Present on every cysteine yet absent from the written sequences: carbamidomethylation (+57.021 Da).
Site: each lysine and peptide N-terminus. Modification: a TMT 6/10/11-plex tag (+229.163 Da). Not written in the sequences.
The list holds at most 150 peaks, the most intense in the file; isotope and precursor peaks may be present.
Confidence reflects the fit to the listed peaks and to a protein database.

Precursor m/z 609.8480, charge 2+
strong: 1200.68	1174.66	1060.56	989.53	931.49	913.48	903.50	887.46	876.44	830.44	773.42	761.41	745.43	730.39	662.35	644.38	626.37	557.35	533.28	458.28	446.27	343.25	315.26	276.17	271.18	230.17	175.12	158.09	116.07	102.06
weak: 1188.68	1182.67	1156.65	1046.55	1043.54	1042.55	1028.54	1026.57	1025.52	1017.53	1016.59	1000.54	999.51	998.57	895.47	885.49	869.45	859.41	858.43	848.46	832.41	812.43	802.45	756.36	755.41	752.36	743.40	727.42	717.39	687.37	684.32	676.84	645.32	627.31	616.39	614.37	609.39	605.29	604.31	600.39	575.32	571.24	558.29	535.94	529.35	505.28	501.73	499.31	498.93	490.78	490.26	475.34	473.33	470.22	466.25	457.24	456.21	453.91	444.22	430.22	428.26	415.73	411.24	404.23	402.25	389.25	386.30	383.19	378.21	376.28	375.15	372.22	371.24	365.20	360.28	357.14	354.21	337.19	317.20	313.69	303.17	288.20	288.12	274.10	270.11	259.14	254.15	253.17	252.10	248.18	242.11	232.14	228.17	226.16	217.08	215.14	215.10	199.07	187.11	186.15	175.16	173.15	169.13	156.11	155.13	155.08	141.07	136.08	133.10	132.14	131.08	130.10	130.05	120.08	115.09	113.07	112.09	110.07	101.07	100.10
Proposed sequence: LDVSEGTIR
Confidence in the match: almost certain
Modified residues: only the fixed ones
Formula: C49[13C]4H92N13[15N]O18
Calculated monoisotopic mass: 1217.6819 Da
Precursor error: -0.3 ppm
Cleavages seen: 8 of 8
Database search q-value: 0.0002
Precursor neutral mass: 1217.681 Da
Stretches of unproven order: none
Fragment matches:
imm(E): 102.06
imm(R-NH3): 112.09
y1-NH3: 158.09
y1: 175.12
internal VS: 187.11
internal SE-H2O: 199.07
internal DV: 215.10
internal TI: 215.14
internal SE: 217.08
cleaved tag: 230.17
internal EGT-H2O: 270.11
y2-NH3: 271.18
internal SEG: 274.10
internal EGT: 288.12
y2: 288.20
a1: 315.26
b1: 343.25
y3-H2O: 371.24
y3-NH3: 372.22
internal SEGT: 375.15
y3: 389.25
y4-H2O: 428.26
y4: 446.27
b2: 458.28
a3: 529.35
b3: 557.35
y5-NH3: 558.29
y5: 575.32
a4: 616.39
b4-H2O: 626.37
b4: 644.38
y6-NH3: 645.32
y6: 662.35
y7-H2O: 743.40
a5: 745.43
b5-H2O: 755.41
y7: 761.41
b5: 773.42
a6: 802.45
b6-H2O: 812.43
b6: 830.44
y8-H2O: 858.43
y8-NH3: 859.41
y8: 876.44
a7: 903.50
b7-H2O: 913.48
b7: 931.49
b8-H2O: 1026.57

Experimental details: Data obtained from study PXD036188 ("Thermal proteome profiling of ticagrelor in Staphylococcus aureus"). The sample originates from Staphylococcus aureus. Sample details: tmt mix: ticagrelor doses and temperatures (2D thermal proteome profiling). The proteins underwent trypsin digestion. Tandem mass spectra were obtained on Q Exactive.